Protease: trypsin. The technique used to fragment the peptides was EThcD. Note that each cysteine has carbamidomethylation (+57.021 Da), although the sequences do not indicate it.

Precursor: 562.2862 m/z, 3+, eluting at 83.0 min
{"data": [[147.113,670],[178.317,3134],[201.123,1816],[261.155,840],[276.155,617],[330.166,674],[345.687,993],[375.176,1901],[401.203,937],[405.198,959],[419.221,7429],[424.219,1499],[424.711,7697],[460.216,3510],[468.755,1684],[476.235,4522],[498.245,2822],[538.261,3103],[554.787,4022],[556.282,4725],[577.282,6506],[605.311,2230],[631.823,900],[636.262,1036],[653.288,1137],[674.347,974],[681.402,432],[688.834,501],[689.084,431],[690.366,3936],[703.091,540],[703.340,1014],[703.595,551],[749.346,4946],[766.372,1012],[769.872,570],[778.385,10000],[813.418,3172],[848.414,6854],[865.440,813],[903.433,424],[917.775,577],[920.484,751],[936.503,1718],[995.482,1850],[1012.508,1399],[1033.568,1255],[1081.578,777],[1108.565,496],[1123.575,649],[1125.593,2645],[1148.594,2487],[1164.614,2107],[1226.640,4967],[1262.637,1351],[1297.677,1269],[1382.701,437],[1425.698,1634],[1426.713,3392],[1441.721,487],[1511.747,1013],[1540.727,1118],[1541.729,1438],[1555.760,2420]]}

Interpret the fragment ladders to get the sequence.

The uncharged mass of the precursor at m/z 562.2862 (3+) is 1683.837 Da.

y ions, from the C-terminus, starting at water plus a proton (19.018):
y1 147.113: +128.095 = K
y2 276.155: +129.042 = E
y3 405.198: +129.043 = E
y4 476.235: +71.037 = A
y5 577.282: +101.047 = T
y6 690.366: +113.084 = L/I
y8 936.503: +246.137 = a gap, perhaps F + V
y10 1164.614: +228.111 = a gap, perhaps D + L/I, or E + V, or M + P
y12 1441.721: +277.107 = a gap, perhaps N + Y
The whole peptide (MH+) lies 243.12 above the last y ion, matching a gap, perhaps D + K, or R + S

b fragments, read from the N-terminus, starting with one proton (1.007):
b 636.262: +635.255 = residues not identified by this step
b 749.346: +113.084 = L/I
b 848.414: +99.068 = V
b 995.482: +147.068 = F
b 1108.565: +113.083 = L/I

b 636.262 plus y 1164.614 differs from the neutral mass plus two protons by 115.02 = D

These singly charged ions give only part of the sequence: <243.12><277.107>DLVFLTAEEK. L = Leu or Ile.

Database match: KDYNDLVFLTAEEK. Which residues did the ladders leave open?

KD accounts for the 243.12 gap (calc. 243.122).
YN accounts for the 277.107 gap (calc. 277.106).
Total: 1683.836 Da calculated, 1683.837 Da from the precursor.

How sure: 99%
What each peak is: y1 = 147.113 | c2 = 261.155 | y2 = 276.155 | y6²⁺ = 345.687 | b6²⁺ = 375.176 | y3 = 405.198 | y7²⁺ = 419.221 | c3 = 424.219 | b7²⁺ = 424.711 | z4 = 460.216 | y8²⁺ = 468.755 | y4 = 476.235 | b8²⁺ = 498.245 | c4 = 538.261 | b9²⁺ = 554.787 | parent-H2O³⁺ = 556.282 | y5 = 577.282 | b10²⁺ = 605.311 | z11²⁺ = 631.823 | b5 = 636.262 | c5 = 653.288 | z6 = 674.347 | y6 = 690.366 | b6 = 749.346 | c6 = 766.372 | b13²⁺ = 769.872 | c13²⁺ = 778.385 | b7 = 848.414 | c7 = 865.440 | z8 = 920.484 | y8 = 936.503 | b8 = 995.482 | c8 = 1012.508 | z9 = 1033.568 | b9 = 1108.565 | c9 = 1125.593 | z10 = 1148.594 | y10 = 1164.614 | c10 = 1226.640 | z11 = 1262.637 | c11 = 1297.677 | z12 = 1425.698 | c12 = 1426.713 | y12 = 1441.721 | z13 = 1540.727 | z13+H = 1541.729 | c13 = 1555.760